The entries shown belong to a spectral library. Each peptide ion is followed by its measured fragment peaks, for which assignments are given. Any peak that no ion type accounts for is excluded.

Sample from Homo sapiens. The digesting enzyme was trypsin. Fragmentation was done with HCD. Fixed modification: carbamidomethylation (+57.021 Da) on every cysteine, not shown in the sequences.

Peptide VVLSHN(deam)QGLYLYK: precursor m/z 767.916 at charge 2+
110.071 = 0.21 = imm H
129.102 = 0.53 = y1-H2O
130.086 = 0.20 = y1-NH3
136.076 = 0.82 = imm Y
147.113 = 0.62 = y1
171.149 = 0.73 = a2
199.144 = 0.80 = b2
201.123 = 0.11 = LS internal
225.098 = 0.10 = SH internal
310.176 = 1.00 = y2
423.262 = 0.40 = y3
536.319 = 0.13 = b5
568.790 = 0.64 = y9^2
586.322 = 0.18 = y4
612.306 = 0.54 = y10^2
651.342 = 0.18 = b6
659.847 = 0.14 = y11-H2O^2
668.845 = 0.61 = y11^2
718.383 = 0.12 = y12^2
758.912 = 0.21 = parent-H2O^2
759.404 = 0.13 = parent-NH3^2
867.459 = 0.17 = y7-NH3
884.486 = 0.45 = y7
949.511 = 0.39 = b9
999.509 = 0.92 = y8
1112.566 = 0.52 = b10
1136.571 = 0.19 = y9
1223.596 = 0.39 = y10
1225.662 = 0.34 = b11
1336.691 = 0.18 = y11
1337.701 = 0.21 = y11 iso1
ID confidence: 99%

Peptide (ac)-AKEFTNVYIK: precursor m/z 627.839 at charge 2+
102.055 = 0.06 = imm E
120.080 = 0.18 = imm F
129.102 = 1.00 = y1-H2O
130.086 = 0.18 = y1-NH3
136.075 = 0.34 = imm Y
147.112 = 0.38 = y1
224.139 = 0.20 = b2-H2O
225.123 = 0.15 = b2-NH3
242.150 = 0.18 = b2
249.124 = 0.07 = FT internal
260.196 = 0.18 = y2
353.183 = 0.06 = b3-H2O
371.193 = 0.15 = b3
423.259 = 0.21 = y3
522.330 = 0.06 = y4
571.315 = 0.13 = y9^2
618.840 = 0.13 = parent-H2O^2
636.381 = 0.06 = y5
733.353 = 0.08 = b6
737.416 = 0.22 = y6
832.425 = 0.16 = b7
884.486 = 0.39 = y7
1013.528 = 0.88 = y8
ID confidence: 99%

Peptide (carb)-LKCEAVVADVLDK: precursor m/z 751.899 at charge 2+
129.102 = 1.00 = a1
130.086 = 0.29 = y1-NH3
133.043 = 0.24 = imm C(cam)
147.112 = 0.40 = y1
213.159 = 0.06 = VL internal
262.139 = 0.23 = y2
268.165 = 0.24 = b2-NH3
285.192 = 0.75 = b2
286.139 = 0.16 = VAD internal
290.080 = 0.18 = CE internal
361.116 = 0.43 = CEA internal
375.225 = 0.23 = y3
385.208 = 0.07 = VVAD internal
428.195 = 0.18 = b3-NH3
445.222 = 0.14 = b3
460.187 = 0.15 = CEAV internal
474.292 = 0.17 = y4
589.315 = 0.19 = y5
609.801 = 0.07 = y11^2
660.356 = 0.50 = y6
759.423 = 0.55 = y7
858.498 = 0.38 = y8
929.530 = 0.36 = y9
1058.574 = 0.44 = y10
1218.601 = 0.95 = y11
ID confidence: 95%

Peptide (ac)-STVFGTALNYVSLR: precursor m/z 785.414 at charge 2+
102.054 = 0.11 = a1
120.081 = 0.60 = imm F
136.075 = 0.32 = imm Y
175.119 = 0.20 = y1
201.124 = 0.16 = TV internal
203.101 = 0.29 = a2
213.087 = 0.88 = b2-H2O
228.135 = 0.08 = LN internal
231.096 = 0.49 = b2
312.155 = 0.61 = b3-H2O
330.168 = 0.20 = b3
375.236 = 0.20 = y3
751.415 = 0.29 = y6
864.493 = 0.35 = y7
935.533 = 0.33 = y8
1036.589 = 0.34 = y9
1075.606 = 0.16 = y10-H2O
1093.593 = 0.92 = y10
1222.682 = 0.09 = y11-H2O
1240.669 = 1.00 = y11
1339.761 = 0.09 = y12
ID confidence: 99%